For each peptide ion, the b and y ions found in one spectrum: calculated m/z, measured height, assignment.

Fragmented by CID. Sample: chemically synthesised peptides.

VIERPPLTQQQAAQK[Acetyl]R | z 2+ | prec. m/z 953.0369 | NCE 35
342.20,1[b3] 473.28,2[y3] 498.30,23[b4] 544.32,5[y4] 550.79,1[y9++]
595.36,1[b5] 615.36,9[y5] 655.86,4[y11++] 692.41,1[b6] 704.39,37[y12++]
743.42,5[y6] 780.93,5[b14++] 782.44,51[y13++] 805.49,8[b7] 865.98,4[b15++]
871.47,6[y7] 906.54,3[b8] 999.53,8[y8] 1034.60,6[b9] 1100.58,13[y9]
1162.66,7[b10] 1213.66,4[y10] 1290.72,8[b11] 1310.72,6[y11] 1361.75,8[b12]
1407.77,100[y12] 1432.79,11[b13] 1560.85,10[b14] 1730.95,13[b15]

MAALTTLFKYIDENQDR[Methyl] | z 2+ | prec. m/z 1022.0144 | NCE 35
387.21,2[b4] 432.22,2[y3] 488.25,1[b5] 546.26,16[y4] 589.30,5[b6]
597.79,2[y9++] 671.33,2[y10++] 675.31,81[y5] 684.87,10[b12++] 702.39,3[b7]
778.39,11[y12++] 790.33,39[y6] 828.92,13[y13++] 849.45,10[b8] 885.46,14[y14++]
903.42,41[y7] 920.98,9[y15++] 927.95,2[b16++] 956.49,2[y16++] 977.55,7[b9]
1066.48,100[y8] 1140.61,17[b10] 1194.57,59[y9] 1253.70,24[b11] 1341.64,68[y10]
1368.72,61[b12] 1454.73,18[y11] 1497.77,5[b13] 1555.78,20[y12] 1656.82,11[y13]
1769.91,1[y14] 1854.89,16[b16]

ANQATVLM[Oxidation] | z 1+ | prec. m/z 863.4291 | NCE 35
279.14,8[y2] 314.15,6[b3] 378.21,8[y3] 385.18,7[b4] 479.25,27[y4]
486.23,15[b5] 550.29,100[y5] 585.30,99[b6] 678.35,18[y6] 698.38,77[b7]

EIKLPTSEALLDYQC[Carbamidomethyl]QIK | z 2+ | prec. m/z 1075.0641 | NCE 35
371.23,3[b3] 484.31,19[b4] 485.27,5[b9++] 548.29,6[y4] 676.34,5[y5]
833.41,3[y14++] 839.41,51[y6] 889.95,11[y15++] 898.49,3[b8] 945.47,3[b16++]
954.00,13[y16++] 954.43,46[y7] 969.53,3[b9] 1002.01,3[b17++] 1010.54,19[y17++]
1067.52,32[y8] 1180.60,13[y9] 1195.69,10[b11] 1251.64,13[y10] 1310.72,21[b12]
1380.68,5[y11] 1467.71,5[y12] 1473.78,3[b13] 1568.76,3[y13] 1601.84,3[b14]
1665.82,100[y14] 1778.90,14[y15]

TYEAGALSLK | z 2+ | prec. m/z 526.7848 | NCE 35
260.20,2[y2] 265.12,38[b2] 266.18,4[y5++] 347.23,9[y3] 394.16,16[b3]
394.73,3[y8++] 460.31,5[y4] 465.20,12[b4] 476.26,2[y9++] 588.37,26[y6]
593.26,2[b6] 659.41,34[y7] 706.34,4[b7] 788.45,100[y8] 793.37,1[b8]
906.46,2[b9]

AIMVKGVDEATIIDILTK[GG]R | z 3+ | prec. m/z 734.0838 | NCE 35
272.17,2[b5++] 316.17,10[b3] 372.74,4[y5++] 407.73,1[b8++] 415.24,11[b4]
417.26,33[y2] 430.25,3[y6++] 472.25,5[b9++] 486.80,17[y7++] 507.77,6[b10++]
518.30,100[y3] 543.33,11[b5] 558.29,19[b11++] 593.86,6[y9++] 600.35,5[b6]
614.83,18[b12++] 629.38,5[y10++] 631.39,91[y4] 671.38,19[b13++] 693.90,12[y11++]
699.42,15[b7] 744.47,39[y5] 751.41,4[y12++] 785.43,18[b15++] 800.95,5[y13++]
814.45,17[b8] 829.46,13[y14++] 841.97,14[b16++] 859.50,99[y6] 892.50,13[b17++]
893.51,21[y15++] 943.04,5[y16++] 943.49,14[b9] 972.58,61[y7] 1008.56,16[y17++]
1013.57,10[b18++] 1014.53,23[b10] 1085.67,8[y8] 1115.58,26[b11] 1186.72,2[y9]
1228.66,22[b12] 1341.74,3[b13] 1456.77,7[b14] 1569.86,1[b15]

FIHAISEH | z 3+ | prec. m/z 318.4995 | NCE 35
156.08,14[y1] 186.58,2[y3++] 199.61,2[b3++] 235.13,4[b4++] 243.12,4[y4++]
261.16,3[b2] 278.64,6[y5++] 285.12,2[y2] 291.67,4[b5++] 347.17,35[y6++]
372.15,47[y3] 398.22,14[b3] 399.71,4[b7++] 403.71,100[y7++] 469.26,8[b4]
485.24,7[y4] 556.27,12[y5] 582.34,1[b5]

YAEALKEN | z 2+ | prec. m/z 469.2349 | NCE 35
235.11,56[b2] 262.10,6[y2] 338.69,7[b6++] 352.18,3[y6++] 364.15,24[b3]
387.70,13[y7++] 390.20,34[y3] 403.21,2[b7++] 435.19,22[b4] 503.28,35[y4]
548.27,16[b5] 574.32,48[y5] 676.37,5[b6] 703.36,100[y6] 774.40,10[y7]
805.41,9[b7]

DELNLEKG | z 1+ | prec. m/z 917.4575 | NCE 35
333.18,8[y3] 358.16,20[b3] 446.26,15[y4] 472.20,48[b4] 560.30,24[y5]
585.29,100[b5] 673.39,71[y6] 714.33,79[b6] 802.43,98[y7] 842.43,44[b7]

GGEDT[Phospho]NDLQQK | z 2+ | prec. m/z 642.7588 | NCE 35
244.09,14[b3] 275.17,88[y2] 316.17,1[y5++] 359.12,39[b4] 373.20,2[y6++]
403.23,84[y3] 463.70,4[y7++] 516.31,81[y4] 521.22,17[y8++] 540.13,11[b5]
585.74,85[y9++] 614.25,62[y10++] 631.34,100[y5] 654.18,19[b6] 745.38,42[y6]
769.20,31[b7] 882.29,25[b8] 926.40,50[y7] 1010.35,58[b9] 1041.42,44[y8]
1138.40,45[b10]

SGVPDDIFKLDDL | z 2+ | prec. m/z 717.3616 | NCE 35
244.13,3[b3] 247.13,3[y2] 362.16,2[y3] 475.24,3[y4] 489.76,1[y8++]
571.24,3[b6] 594.30,5[b11++] 595.80,100[y10++] 603.33,9[y5] 645.33,11[y11++]
651.81,21[b12++] 673.85,47[y12++] 684.32,7[b7] 750.40,12[y6] 831.39,5[b8]
863.49,5[y7] 959.48,4[b9] 978.51,4[y8] 1072.57,4[b10] 1093.54,2[y9]
1187.59,5[b11] 1190.59,27[y10]

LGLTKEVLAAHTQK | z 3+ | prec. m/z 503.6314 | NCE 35
147.11,4[y1] 171.11,5[b2] 257.17,13[b5++] 275.17,4[y2] 284.20,9[b3]
292.66,15[y5++] 328.18,25[y6++] 371.23,16[b7++] 376.22,18[y3] 385.24,35[b4]
427.77,11[b8++] 434.26,7[y8++] 463.29,11[b9++] 513.28,27[y4] 562.82,18[y10++]
567.34,11[b11++] 584.32,49[y5] 613.35,65[y11++] 617.86,16[b12++] 642.38,22[b6]
655.35,89[y6] 669.89,55[y12++] 681.89,47[b13++] 698.40,100[y13++] 741.45,40[b7]
768.44,9[y7] 854.53,20[b8] 867.50,4[y8] 925.57,9[b9] 996.55,9[y9]